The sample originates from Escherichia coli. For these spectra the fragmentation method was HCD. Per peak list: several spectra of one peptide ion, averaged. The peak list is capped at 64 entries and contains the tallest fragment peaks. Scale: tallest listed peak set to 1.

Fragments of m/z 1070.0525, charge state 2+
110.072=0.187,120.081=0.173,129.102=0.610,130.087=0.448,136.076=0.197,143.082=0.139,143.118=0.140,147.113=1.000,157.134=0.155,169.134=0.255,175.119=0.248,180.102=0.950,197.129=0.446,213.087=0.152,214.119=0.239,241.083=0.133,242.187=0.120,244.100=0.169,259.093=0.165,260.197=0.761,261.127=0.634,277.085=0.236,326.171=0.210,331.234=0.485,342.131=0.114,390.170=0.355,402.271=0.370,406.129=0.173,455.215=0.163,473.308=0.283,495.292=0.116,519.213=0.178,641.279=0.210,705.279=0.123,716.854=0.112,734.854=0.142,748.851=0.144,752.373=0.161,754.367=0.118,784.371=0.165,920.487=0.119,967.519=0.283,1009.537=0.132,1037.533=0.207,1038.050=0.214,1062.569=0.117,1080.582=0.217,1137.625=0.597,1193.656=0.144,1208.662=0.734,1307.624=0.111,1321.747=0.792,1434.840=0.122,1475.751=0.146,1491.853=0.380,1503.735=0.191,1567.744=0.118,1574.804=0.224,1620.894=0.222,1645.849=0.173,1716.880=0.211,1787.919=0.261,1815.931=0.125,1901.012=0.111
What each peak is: y5 (495.292), y11 (967.519), y13 +GI (1137.625), y14 +A (1208.662), y15 +L (1321.747), y16 +I (1434.840), y17 +G (1491.853), y18 +E (1620.894), b2 +LM[Oxidation] (261.127), b3 +E (390.170), b4 +E (519.213), b6 +EG (705.279), b2-CH4SO (197.129), b3-CH4SO (326.171), b4-CH4SO (455.215), b6-CH4SO (641.279), b7-CH4SO (754.367), precursor-CH4SO²⁺ (1038.050), int AAA (214.119), int M[Oxidation]EE (406.129)
Assignment: LM[Oxidation]EEEGILAGISSGAAVAAALK and a sodium ion in place of a proton (+21.982 Da), position not fixed by the fragments (0.99)
Protein match: Cysteine synthase A (cysK, P0ABK5); Location: 262-283